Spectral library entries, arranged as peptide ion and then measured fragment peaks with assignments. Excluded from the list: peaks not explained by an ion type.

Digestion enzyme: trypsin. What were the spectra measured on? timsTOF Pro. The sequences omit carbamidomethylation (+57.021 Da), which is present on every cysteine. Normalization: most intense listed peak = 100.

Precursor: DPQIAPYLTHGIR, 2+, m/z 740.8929
[242.15,4] <internal QI>
[339.20,3] <internal PQI>
[341.15,6] <b3>
[426.23,6] <a4>
[454.23,21] <b4>
[482.28,14] <y4>
[514.28,7] <y9²⁺>
[525.26,30] <b5>
[583.33,6] <y5>
[634.84,4] <y11²⁺>
[696.40,6] <y6>
[731.89,4] <p-H2O²⁺>
[732.39,7] <p-NH3²⁺>
[898.46,4] <b8>
[956.52,100] <y8>
[1027.56,71] <y9>
[1140.64,7] <y10>
[1141.65,9] <y10 13C>
Match confidence: probable, 90%
Runners-up: DPQIAPYLTHGLR (unlikely, 10%)

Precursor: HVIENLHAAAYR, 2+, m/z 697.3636
[219.12,38] <b2-H2O>
[344.67,52] <y6²⁺>
[350.21,53] <b3>
[479.26,93] <b4>
[522.76,50] <y9²⁺>
[551.29,82] <y5>
[593.30,39] <b5>
[628.84,56] <y11²⁺>
[688.35,100] <y6>
[688.86,56] <p-NH3²⁺>
[706.38,42] <b6>
[784.40,43] <y7-NH3>
[801.42,60] <y7>
[915.47,36] <y8>
[1044.51,59] <y9>
[1157.60,58] <y10>
Match confidence: confident, 99%